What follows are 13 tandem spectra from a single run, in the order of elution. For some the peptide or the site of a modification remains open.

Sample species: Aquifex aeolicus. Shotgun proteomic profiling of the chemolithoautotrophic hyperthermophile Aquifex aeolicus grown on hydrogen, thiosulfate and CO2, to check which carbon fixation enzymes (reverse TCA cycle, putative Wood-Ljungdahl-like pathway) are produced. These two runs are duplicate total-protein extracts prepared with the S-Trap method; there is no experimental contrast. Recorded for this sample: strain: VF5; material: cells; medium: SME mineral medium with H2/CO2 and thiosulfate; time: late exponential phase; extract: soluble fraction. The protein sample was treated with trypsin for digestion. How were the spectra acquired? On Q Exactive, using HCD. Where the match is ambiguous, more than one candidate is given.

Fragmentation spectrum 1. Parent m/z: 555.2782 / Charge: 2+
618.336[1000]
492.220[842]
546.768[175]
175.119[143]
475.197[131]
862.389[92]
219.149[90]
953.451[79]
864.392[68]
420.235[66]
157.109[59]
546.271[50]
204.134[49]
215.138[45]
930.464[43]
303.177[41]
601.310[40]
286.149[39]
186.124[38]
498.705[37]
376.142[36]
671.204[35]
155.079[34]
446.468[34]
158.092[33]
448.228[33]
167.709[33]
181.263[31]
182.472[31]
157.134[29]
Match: RGYDPAFGAR
Posterior probability: 99%
Chemical formula: C49H72N16O14; Theoretical neutral mass: 1108.5414 Da; Protein match: Chaperone protein ClpB (clpB, O67588); Protein positions: 934-943
Assigned peaks:
| m/z | ion |
|---|---|
| 175.119 | y1 |
| 303.177 | y3 |
| 618.336 | y6 |
| 953.451 | y9 |
| 492.220 | b4 |
| 864.392 | b8 |
| 157.109 | y1-H2O |
| 158.092 | y1-NH3 |
| 286.149 | y3-NH3 |
| 601.310 | y6-NH3 |
| 475.197 | b4-NH3 |
| 546.271 | precursor-H2O 2+ |
| 546.768 | precursor-NH3 2+ |

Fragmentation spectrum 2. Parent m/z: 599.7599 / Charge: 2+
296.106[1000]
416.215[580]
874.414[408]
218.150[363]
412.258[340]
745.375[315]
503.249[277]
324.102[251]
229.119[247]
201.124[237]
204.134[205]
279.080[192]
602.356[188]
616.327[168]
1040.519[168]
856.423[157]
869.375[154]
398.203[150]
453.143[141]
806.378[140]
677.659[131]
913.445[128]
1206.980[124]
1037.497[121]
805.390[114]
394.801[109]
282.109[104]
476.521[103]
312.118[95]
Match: C[+57.0215]YEELSPDGK selected as M+1
Posterior probability: 99%
Chemical formula: C50H76N12O20S; Theoretical neutral mass: 1196.5020 Da; Protein match: GDP-mannose:di-myo-inositol-1,3'-phosphate beta-1,2-mannosyltransferase (mds, O67214); Protein positions: 62-71
Assigned peaks:
| m/z | ion |
|---|---|
| 204.134 | y2 |
| 416.215 | y4 |
| 503.249 | y5 |
| 616.327 | y6 |
| 745.375 | y7 |
| 874.414 | y8 |
| 1037.497 | y9 |
| 324.102 | b2 |
| 453.143 | b3 |
| 398.203 | y4-H2O |
| 296.106 | a2 |
| 201.124 | int. LS |

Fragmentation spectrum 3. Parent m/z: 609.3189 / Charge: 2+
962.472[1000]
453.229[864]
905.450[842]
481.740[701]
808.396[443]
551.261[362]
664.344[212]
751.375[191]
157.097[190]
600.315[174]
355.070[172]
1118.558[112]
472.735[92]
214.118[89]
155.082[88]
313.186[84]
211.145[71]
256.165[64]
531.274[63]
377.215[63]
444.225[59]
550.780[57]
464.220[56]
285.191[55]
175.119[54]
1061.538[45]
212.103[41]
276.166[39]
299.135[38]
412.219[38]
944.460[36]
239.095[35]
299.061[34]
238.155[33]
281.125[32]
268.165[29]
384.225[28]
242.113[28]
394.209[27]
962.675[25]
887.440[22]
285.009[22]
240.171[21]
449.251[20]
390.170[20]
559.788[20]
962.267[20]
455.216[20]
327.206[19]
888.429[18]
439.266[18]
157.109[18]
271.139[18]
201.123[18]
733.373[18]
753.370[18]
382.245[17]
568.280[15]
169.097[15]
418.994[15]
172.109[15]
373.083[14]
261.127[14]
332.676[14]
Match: VGVGPGSIC[+71.0371]TTR
Posterior probability: 75%
Close rivals: something else (25%)
Assigned peaks:
| m/z | ion |
|---|---|
| 175.119 | y1 |
| 276.166 | y2 |
| 377.215 | y3 |
| 551.261 | y4 |
| 664.344 | y5 |
| 751.375 | y6 |
| 808.396 | y7 |
| 905.450 | y8 |
| 453.229 | y8 2+ |
| 962.472 | y9 |
| 481.740 | y9 2+ |
| 1061.538 | y10 |
| 531.274 | y10 2+ |
| 1118.558 | y11 |
| 559.788 | y11 2+ |
| 157.097 | b2 |
| 256.165 | b3 |
| 313.186 | b4 |
| 157.109 | y1-H2O |
| 887.440 | y8-H2O |
| 888.429 | y8-NH3 |
| 444.225 | y8-H2O 2+ |
| 944.460 | y9-H2O |
| 472.735 | y9-H2O 2+ |
| 550.780 | y11-H2O 2+ |
| 238.155 | b3-H2O |
| 449.251 | b6-H2O |
| 285.191 | a4 |
| 600.315 | precursor-H2O 2+ |
| 155.082 | int. GP |
| 201.123 | int. SI |
| 212.103 | int. GPG |
| 214.118 | int. GVG |
| 242.113 | int. PGS |
| 299.135 | int. GPGS |

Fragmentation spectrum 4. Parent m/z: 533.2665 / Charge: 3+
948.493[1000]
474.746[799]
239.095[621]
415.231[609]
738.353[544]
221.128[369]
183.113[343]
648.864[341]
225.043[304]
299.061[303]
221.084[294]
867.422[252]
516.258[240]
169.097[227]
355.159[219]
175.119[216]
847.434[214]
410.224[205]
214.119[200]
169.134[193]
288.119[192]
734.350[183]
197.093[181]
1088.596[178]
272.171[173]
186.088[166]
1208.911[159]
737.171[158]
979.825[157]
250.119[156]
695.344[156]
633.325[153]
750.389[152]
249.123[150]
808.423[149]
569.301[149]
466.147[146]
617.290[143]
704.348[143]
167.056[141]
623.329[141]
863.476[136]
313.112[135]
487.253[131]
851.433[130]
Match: VNGETFPIDAHPNGK selected as M+2
Posterior probability: 90%
Chemical formula: C70H106N20O23; Theoretical neutral mass: 1594.7740 Da; Protein match: Aldehyde dehydrogenase (aldH1, O66573); Protein positions: 117-131
Assigned peaks:
| m/z | ion |
|---|---|
| 415.231 | y4 |
| 623.329 | y6 |
| 738.353 | y7 |
| 851.433 | y8 |
| 948.493 | y9 |
| 474.746 | y9 2+ |
| 214.119 | b2 |
| 197.093 | b2-NH3 |
| 288.119 | int. GET |

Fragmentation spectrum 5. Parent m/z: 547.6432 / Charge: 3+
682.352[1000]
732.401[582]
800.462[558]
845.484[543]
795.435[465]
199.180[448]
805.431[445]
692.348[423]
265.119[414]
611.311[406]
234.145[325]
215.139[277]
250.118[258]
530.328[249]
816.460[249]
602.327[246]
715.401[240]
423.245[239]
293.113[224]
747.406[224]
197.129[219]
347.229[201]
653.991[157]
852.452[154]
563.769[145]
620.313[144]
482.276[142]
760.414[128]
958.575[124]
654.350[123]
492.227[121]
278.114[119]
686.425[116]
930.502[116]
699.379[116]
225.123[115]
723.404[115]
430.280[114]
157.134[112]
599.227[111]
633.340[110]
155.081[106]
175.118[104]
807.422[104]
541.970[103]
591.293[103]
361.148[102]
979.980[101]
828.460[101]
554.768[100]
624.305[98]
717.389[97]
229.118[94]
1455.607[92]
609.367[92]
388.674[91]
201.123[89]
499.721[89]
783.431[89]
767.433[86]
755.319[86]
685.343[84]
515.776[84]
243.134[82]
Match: RIPDEAILSNRLDK selected as M+1
Posterior probability: 99%
Chemical formula: C70H122N22O23; Theoretical neutral mass: 1638.9053 Da; Protein match: Gluconokinase (aq_288, O66641); Protein positions: 99-112
Assigned peaks:
| m/z | ion |
|---|---|
| 732.401 | y6 |
| 845.484 | y7 |
| 423.245 | y7 2+ |
| 958.575 | y8 |
| 482.276 | b4 |
| 611.311 | b5 |
| 682.352 | b6 |
| 795.435 | b7 |
| 747.406 | b13 2+ |
| 828.460 | y7-NH3 |
| 175.118 | b3-H2O 2+ |

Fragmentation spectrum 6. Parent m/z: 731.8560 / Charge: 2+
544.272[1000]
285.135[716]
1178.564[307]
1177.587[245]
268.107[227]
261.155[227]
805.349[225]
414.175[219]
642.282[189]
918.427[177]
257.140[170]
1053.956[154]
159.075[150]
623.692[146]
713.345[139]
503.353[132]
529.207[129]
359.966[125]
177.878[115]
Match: FHEDLYIPADNK selected as M+1
Posterior probability: 99%
Chemical formula: C67H96N16O21; Theoretical neutral mass: 1460.6936 Da; Protein match: nicotinamidase (pncA, O67117); Protein positions: 86-97
Assigned peaks:
| m/z | ion |
|---|---|
| 261.155 | y2 |
| 544.272 | y5 |
| 1177.587 | y10 |
| 285.135 | b2 |
| 414.175 | b3 |
| 529.207 | b4 |
| 642.282 | b5 |
| 805.349 | b6 |
| 918.427 | b7 |
| 257.140 | a2 |

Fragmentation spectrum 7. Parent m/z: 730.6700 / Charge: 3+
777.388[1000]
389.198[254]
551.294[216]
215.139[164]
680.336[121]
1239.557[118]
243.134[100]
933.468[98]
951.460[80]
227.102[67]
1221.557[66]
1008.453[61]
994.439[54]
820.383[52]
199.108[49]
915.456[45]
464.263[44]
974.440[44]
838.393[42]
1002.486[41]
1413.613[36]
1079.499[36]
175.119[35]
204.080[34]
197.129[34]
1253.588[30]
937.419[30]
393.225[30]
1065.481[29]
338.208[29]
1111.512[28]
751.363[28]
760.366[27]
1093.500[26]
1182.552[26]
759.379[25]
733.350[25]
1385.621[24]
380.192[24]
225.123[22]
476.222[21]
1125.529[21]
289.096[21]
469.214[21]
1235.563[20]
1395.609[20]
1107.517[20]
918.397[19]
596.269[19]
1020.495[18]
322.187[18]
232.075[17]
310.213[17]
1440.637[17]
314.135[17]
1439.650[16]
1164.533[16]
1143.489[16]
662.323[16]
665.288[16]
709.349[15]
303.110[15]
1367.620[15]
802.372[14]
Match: ELIEEHSLC[+71.0371]AGC[+57.0215]PESAAFR
Posterior probability: 75%
Close rivals: something else (25%)
Assigned peaks:
| m/z | ion |
|---|---|
| 175.119 | y1 |
| 322.187 | y2 |
| 393.225 | y3 |
| 464.263 | y4 |
| 551.294 | y5 |
| 680.336 | y6 |
| 777.388 | y7 |
| 389.198 | y7 2+ |
| 937.419 | y8 |
| 469.214 | y8 2+ |
| 994.439 | y9 |
| 1065.481 | y10 |
| 1439.650 | y13 |
| 974.440 | y17 2+ |
| 243.134 | b2 |
| 751.363 | b6 |
| 838.393 | b7 |
| 1125.529 | b9 |
| 1253.588 | b11 |
| 1413.613 | b12 |
| 1008.453 | b18 2+ |
| 662.323 | y6-H2O |
| 759.379 | y7-H2O |
| 760.366 | y7-NH3 |
| 380.192 | y7-H2O 2+ |
| 225.123 | b2-H2O |
| 338.208 | b3-H2O |
| 733.350 | b6-H2O |
| 820.383 | b7-H2O |
| 933.468 | b8-H2O |
| 1107.517 | b9-H2O |
| 1235.563 | b11-H2O |
| 1395.609 | b12-H2O |
| 215.139 | a2 |
| 1385.621 | a12 |
| 199.108 | int. PE-CO |
| 227.102 | int. PE |
| 289.096 | int. AGC[+57.0215] |
| 303.110 | int. C[+71.0371]AG |
| 314.135 | int. PES |

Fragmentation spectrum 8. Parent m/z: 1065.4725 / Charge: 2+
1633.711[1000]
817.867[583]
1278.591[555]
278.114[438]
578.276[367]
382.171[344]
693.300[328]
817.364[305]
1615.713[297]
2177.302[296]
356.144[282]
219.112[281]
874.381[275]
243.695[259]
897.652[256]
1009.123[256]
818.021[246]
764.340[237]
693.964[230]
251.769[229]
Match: FAYNPEESGQEIADTADGSK selected as M+1
Posterior probability: 90%
Chemical formula: C90H133N23O37; Theoretical neutral mass: 2127.9233 Da; Protein match: MnmC-like methyltransferase domain-containing protein (aq_1980, O67789); Protein positions: 37-56
Assigned peaks:
| m/z | ion |
|---|---|
| 578.276 | y6 |
| 693.300 | y7 |
| 764.340 | y8 |
| 1633.711 | y16 |
| 817.364 | y16 2+ |
| 874.381 | y17 2+ |
| 219.112 | b2 |
| 382.171 | b3 |
| 1615.713 | y16-H2O |
| 278.114 | int. YN |
| 356.144 | int. PEE |
| 817.867 | y16 2+ M+1 |

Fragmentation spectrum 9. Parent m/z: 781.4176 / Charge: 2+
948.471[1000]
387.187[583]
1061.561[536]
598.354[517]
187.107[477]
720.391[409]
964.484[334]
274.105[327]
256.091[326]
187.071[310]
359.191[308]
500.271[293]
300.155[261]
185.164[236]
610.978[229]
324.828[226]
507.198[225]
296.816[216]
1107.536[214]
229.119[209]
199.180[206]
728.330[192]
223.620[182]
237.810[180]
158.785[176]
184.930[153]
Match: GTDILLGGNPEYLAK selected as M+1
Posterior probability: 90%
Chemical formula: C70H113N17O23; Theoretical neutral mass: 1559.8195 Da; Protein match: Protein translocase subunit SecA (secA, O67718); Protein positions: 593-607
Assigned peaks:
| m/z | ion |
|---|---|
| 720.391 | y6 |
| 948.471 | y9 |
| 1061.561 | y10 |
| 274.105 | b3 |
| 387.187 | b4 |
| 500.271 | b5 |
| 256.091 | b3-H2O |
| 359.191 | a4 |
| 229.119 | int. DI |

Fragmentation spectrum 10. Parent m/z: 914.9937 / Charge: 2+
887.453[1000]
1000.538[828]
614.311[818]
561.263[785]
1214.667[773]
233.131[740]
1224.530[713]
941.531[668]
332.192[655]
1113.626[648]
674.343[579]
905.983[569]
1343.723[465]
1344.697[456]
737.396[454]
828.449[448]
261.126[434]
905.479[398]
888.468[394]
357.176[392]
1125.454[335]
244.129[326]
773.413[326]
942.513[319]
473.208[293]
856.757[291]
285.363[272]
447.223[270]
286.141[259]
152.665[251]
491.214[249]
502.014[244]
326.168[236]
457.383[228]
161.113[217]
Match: AGIDKETLINVLNDGAGK selected as M+1
Posterior probability: 99%
Chemical formula: C78H134N22O28; Theoretical neutral mass: 1826.9738 Da; Protein match: 3-hydroxyisobutyrate dehydrogenase (hibD, O66454); Protein positions: 195-212
Assigned peaks:
| m/z | ion |
|---|---|
| 332.192 | y4 |
| 447.223 | y5 |
| 561.263 | y6 |
| 674.343 | y7 |
| 773.413 | y8 |
| 887.453 | y9 |
| 1000.538 | y10 |
| 1113.626 | y11 |
| 1214.667 | y12 |
| 1343.723 | y13 |
| 357.176 | b4 |
| 614.311 | b6 |
| 828.449 | b8 |
| 941.531 | b9 |
| 905.479 | precursor-H2O 2+ |
| 905.983 | precursor-NH3 2+ |
| 244.129 | int. DK |
| 286.141 | int. GID |

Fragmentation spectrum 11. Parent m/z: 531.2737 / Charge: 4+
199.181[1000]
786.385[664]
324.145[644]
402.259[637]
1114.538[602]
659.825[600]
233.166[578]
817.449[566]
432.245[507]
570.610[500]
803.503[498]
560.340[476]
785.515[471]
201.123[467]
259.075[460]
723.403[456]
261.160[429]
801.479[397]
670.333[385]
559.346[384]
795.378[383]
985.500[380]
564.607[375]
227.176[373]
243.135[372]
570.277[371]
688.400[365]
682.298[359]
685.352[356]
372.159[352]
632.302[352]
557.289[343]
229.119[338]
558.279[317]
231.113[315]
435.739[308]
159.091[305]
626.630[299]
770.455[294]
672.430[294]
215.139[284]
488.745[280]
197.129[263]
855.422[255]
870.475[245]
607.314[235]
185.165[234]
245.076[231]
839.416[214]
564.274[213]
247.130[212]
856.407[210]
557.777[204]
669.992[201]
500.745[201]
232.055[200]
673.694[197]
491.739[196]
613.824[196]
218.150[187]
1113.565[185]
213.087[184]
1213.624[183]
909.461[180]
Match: ILWHSN[+0.9840]GVVEDFYKGVEK selected as M+1
Posterior probability: 90%
Chemical formula: C99H145N23O29; Theoretical neutral mass: 2120.0579 Da; Protein match: Hydrogenase large subunit (mbhL1, O66895); Protein positions: 332-349
Assigned peaks:
| m/z | ion |
|---|---|
| 432.245 | y4 |
| 560.340 | y5 |
| 723.403 | y6 |
| 870.475 | y7 |
| 435.739 | y7 2+ |
| 985.500 | y8 |
| 1114.538 | y9 |
| 557.777 | y9 2+ |
| 1213.624 | y10 |
| 607.314 | y10 2+ |
| 685.352 | y12 2+ |
| 786.385 | y14 2+ |
| 570.277 | y15 3+ |
| 632.302 | y16 3+ |
| 669.992 | y17 3+ |
| 227.176 | b2 |
| 199.181 | a2 |
| 159.091 | imm(W) |
| 558.279 | y9 2+ M+1 |
| 570.610 | y15 3+ M+1 |

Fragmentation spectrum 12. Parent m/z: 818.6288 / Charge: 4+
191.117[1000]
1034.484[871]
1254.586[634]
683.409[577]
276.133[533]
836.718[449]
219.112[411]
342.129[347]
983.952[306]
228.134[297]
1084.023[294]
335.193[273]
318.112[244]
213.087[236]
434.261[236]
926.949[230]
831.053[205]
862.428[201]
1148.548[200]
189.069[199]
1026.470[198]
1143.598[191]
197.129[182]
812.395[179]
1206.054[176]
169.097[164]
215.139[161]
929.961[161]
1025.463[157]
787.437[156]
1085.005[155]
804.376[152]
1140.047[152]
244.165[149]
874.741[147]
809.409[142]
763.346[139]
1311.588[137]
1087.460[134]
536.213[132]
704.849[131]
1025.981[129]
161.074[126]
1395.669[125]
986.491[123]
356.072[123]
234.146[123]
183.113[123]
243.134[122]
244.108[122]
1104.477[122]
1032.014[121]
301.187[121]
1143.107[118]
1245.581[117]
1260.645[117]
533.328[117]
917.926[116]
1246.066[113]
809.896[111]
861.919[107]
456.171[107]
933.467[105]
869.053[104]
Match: AFGMELNPDEVTDEVNNHN[+0.9840]GDKYFVVTSK selected as M+1
Posterior probability: 70%
Close rivals: AFGMELNPDEVTDEVNN[+0.9840]HNGDKYFVVTSK selected as M+1 (10%); AFGMELNPDEVTDEVN[+0.9840]NHNGDKYFVVTSK selected as M+1 (10%)
Protein match: Uncharacterized protein aq_1776 (aq_1776, O67652); Protein positions: 101-129
Assigned peaks (best match):
| m/z | ion |
|---|---|
| 234.146 | y2 |
| 335.193 | y3 |
| 434.261 | y4 |
| 533.328 | y5 |
| 1143.598 | y10 |
| 1395.669 | y12 |
| 812.395 | y14 2+ |
| 861.919 | y15 2+ |
| 983.952 | y17 2+ |
| 1034.484 | y18 2+ |
| 1084.023 | y19 2+ |
| 1148.548 | y20 2+ |
| 1206.054 | y21 2+ |
| 804.376 | y21 3+ |
| 1254.586 | y22 2+ |
| 836.718 | y22 3+ |
| 1311.588 | y23 2+ |
| 874.741 | y23 3+ |
| 219.112 | b2 |
| 276.133 | b3 |
| 536.213 | b5 |
| 763.346 | b7 |
| 1104.477 | b10 |
| 917.926 | y16-NH3 2+ |
| 1025.463 | y18-H2O 2+ |
| 1025.981 | y18-NH3 2+ |
| 1140.047 | y20-NH3 2+ |
| 1245.581 | y22-H2O 2+ |
| 1246.066 | y22-NH3 2+ |
| 1087.460 | b10-NH3 |
| 191.117 | a2 |
| 161.074 | int. GM-CO |
| 189.069 | int. GM |
| 213.087 | int. PD |
| 215.139 | int. EL-CO |
| 228.134 | int. LN |
| 243.134 | int. EL |
| 318.112 | int. GME |
| 342.129 | int. PDE |
| 456.171 | int. NPDE |
| 862.428 | y15 2+ M+1 |

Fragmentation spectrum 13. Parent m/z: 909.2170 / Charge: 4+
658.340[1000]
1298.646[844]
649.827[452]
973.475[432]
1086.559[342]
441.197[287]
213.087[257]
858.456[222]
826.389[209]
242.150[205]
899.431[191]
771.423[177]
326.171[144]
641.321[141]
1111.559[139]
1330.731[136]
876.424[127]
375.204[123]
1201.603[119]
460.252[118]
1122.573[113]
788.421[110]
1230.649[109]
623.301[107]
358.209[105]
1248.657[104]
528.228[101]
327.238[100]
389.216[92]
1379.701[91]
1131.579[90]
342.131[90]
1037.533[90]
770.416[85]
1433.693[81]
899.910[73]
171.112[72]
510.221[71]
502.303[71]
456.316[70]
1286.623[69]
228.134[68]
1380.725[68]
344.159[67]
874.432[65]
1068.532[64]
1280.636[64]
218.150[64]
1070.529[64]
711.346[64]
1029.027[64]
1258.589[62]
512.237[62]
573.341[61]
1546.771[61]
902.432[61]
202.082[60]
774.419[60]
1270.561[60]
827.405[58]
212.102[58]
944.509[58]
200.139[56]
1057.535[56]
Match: IGAIFAGGTPYTVPLKEENN[+0.9840]FLPDLDSIPEDVAK selected as M+2
Posterior probability: 50%
Close rivals: IGAIFAGGTPYTVPLKEEN[+0.9840]NFLPDLDSIPEDVAK selected as M+2 (40%)
Protein match: LL-diaminopimelate aminotransferase (dapL, O66630); Protein positions: 132-165
Assigned peaks (best match):
| m/z | ion |
|---|---|
| 218.150 | y2 |
| 658.340 | y6 |
| 771.423 | y7 |
| 858.456 | y8 |
| 973.475 | y9 |
| 1086.559 | y10 |
| 1201.603 | y11 |
| 1298.646 | y12 |
| 649.827 | y12 2+ |
| 171.112 | b2 |
| 242.150 | b3 |
| 502.303 | b5 |
| 573.341 | b6 |
| 788.421 | b9 |
| 1248.657 | b13 |
| 1037.533 | b20 2+ |
| 200.139 | y2-H2O |
| 641.321 | y6-NH3 |
| 1280.636 | y12-H2O |
| 770.416 | b9-H2O |
| 1131.579 | b12-H2O |
| 1230.649 | b13-H2O |
| 1029.027 | b20-NH3 2+ |
| 213.087 | int. PD |
| 326.171 | int. LPD |
| 342.131 | int. PED |
| 389.216 | int. GAIF |
| 441.197 | int. PDLD |
| 512.237 | int. PEDVA |
| 528.228 | int. PDLDS |